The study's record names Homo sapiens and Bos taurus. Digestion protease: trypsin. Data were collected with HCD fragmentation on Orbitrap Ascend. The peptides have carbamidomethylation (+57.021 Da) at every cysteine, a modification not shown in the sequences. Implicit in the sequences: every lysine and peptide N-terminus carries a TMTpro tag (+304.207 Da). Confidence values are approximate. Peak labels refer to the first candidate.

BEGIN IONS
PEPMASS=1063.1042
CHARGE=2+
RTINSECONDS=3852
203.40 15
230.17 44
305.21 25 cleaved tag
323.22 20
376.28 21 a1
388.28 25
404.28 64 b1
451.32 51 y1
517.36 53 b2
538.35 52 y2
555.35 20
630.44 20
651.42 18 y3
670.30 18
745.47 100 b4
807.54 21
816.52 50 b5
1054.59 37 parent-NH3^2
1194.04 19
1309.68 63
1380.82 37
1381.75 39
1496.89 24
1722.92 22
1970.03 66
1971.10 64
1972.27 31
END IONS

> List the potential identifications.
VLLDAPCSGTGVISK, probability 99%

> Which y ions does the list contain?
y1, y2 and y3.

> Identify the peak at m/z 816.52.
That's b5 at m/z 816.52, in other words the first 5 residues (VLLDA), charge 1+.